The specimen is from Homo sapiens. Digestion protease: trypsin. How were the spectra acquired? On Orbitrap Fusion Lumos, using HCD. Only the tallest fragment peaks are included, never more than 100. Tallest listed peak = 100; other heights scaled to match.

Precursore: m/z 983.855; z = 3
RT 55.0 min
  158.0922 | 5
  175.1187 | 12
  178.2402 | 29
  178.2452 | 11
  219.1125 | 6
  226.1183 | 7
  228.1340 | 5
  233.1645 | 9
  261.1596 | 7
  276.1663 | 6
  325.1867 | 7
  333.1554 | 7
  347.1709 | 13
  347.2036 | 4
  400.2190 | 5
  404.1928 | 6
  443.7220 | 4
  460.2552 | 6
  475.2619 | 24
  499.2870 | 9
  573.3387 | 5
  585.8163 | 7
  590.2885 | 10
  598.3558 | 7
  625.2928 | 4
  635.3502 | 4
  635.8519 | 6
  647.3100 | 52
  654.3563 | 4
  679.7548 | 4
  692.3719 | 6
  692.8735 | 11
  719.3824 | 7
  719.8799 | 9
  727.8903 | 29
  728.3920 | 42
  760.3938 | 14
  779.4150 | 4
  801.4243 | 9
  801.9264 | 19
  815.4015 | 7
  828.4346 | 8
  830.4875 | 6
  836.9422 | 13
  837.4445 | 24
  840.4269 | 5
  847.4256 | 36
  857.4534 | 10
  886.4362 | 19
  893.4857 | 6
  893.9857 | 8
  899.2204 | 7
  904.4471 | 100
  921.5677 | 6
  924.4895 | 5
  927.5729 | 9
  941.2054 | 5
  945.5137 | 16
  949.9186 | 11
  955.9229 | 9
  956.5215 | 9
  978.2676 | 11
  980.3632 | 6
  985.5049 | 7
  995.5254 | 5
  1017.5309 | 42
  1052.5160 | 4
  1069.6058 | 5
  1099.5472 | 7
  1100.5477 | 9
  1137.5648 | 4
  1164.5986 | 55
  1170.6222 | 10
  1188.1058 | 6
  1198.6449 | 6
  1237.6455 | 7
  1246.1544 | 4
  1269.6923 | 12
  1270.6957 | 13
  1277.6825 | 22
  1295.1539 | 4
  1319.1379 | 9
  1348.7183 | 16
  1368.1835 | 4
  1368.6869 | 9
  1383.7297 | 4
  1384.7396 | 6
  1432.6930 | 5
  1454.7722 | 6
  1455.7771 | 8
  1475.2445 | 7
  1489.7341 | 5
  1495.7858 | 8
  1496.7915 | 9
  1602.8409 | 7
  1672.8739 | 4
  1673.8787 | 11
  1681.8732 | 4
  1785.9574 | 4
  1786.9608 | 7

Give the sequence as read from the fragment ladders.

The precursor at m/z 983.855 with charge 3+ has a neutral mass of 2948.543 Da.

Reading from the C-terminal end, the y series starts at water plus a proton (19.018):
y1 175.1187: +156.1009 = R
y2 276.1663: +101.0476 = T
y3 347.2036: +71.0373 = A
y4 475.2619: +128.0583 = Q
y5 590.2885: +115.0266 = D
y6 647.3100: +57.0215 = G
y7 760.3938: +113.0838 = L/I
y8 847.4256: +87.0318 = S
y9 904.4471: +57.0215 = G
y10 1017.5309: +113.0838 = L/I
y11 1164.5986: +147.0677 = F
y12 1277.6825: +113.0839 = L/I
y13 1348.7183: +71.0358 = A
y14 1495.7858: +147.0675 = F
From the final y ion to the whole peptide (MH+): 1453.76 = an open gap

b series (read from the N-terminus; start 1.007, a proton):
b2 219.1125: +218.1052 = possibly A + F (order not shown)
b3 347.1709: +128.0584 = Q
b4 460.2552: +113.0843 = L/I
b5 573.3387: +113.0835 = L/I
b7 830.4875: +257.1488 = possibly E + K, or R + T (order not shown)
b8 945.5137: +115.0262 = D
b10 1170.6222: +225.1085 = possibly P + Q (order not shown)
b11 1269.6923: +99.0701 = V
b12 1383.7297: +114.0374 = N
b13 1454.7722: +71.0425 = A
b15 1672.8739: +218.1017 = possibly A + F (order not shown)
b16 1785.9574: +113.0835 = L/I

Reading, N- to C-terminus: [gap 218.1052]QLL[gap 257.1488]D[gap 225.1085]VNAFALFLGSLGDQATR (unresolved stretches are given as masses). Mass does not tell L from I, so L stands for either.

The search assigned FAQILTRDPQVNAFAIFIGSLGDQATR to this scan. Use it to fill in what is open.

- FA: calculated 218.106, observed 218.1052
- TR: calculated 257.149, observed 257.1488
- PQ: calculated 225.111, observed 225.1085
The peptide's calculated mass is 2948.551 Da.

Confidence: confident, 99%
Labelled peaks:
mz,ion
175.1187,y1
276.1663,y2
347.2036,y3
475.2619,y4
590.2885,y5
647.3100,y6
760.3938,y7
847.4256,y8
904.4471,y9
1017.5309,y10
1164.5986,y11
1277.6825,y12
1348.7183,y13
1495.7858,y14
219.1125,b2
347.1709,b3
460.2552,b4
573.3387,b5
830.4875,b7
945.5137,b8
1170.6222,b10
585.8163,b10^2
1269.6923,b11
635.3502,b11^2
1383.7297,b12
692.3719,b12^2
1454.7722,b13
727.8903,b13^2
801.4243,b14^2
1672.8739,b15
836.9422,b15^2
1785.9574,b16
893.4857,b16^2
158.0922,y1-NH3
886.4362,y9-H2O
443.7220,y9-H2O^2
719.3824,b13-NH3^2
828.4346,b15-NH3^2
226.1183,int. PQ
228.1340,int. QV
233.1645,int. IF-CO
261.1596,int. IF
325.1867,int. PQV
333.1554,int. NAF
404.1928,int. NAFA
635.8519,b11^2 iso1
692.8735,b12^2 iso1
719.8799,b13-NH3^2 iso1
728.3920,b13^2 iso1
837.4445,b15^2 iso1
893.9857,b16^2 iso1
1270.6957,b11 iso1
1384.7396,b12 iso1
1455.7771,b13 iso1
1496.7915,y14 iso1
1786.9608,b16 iso1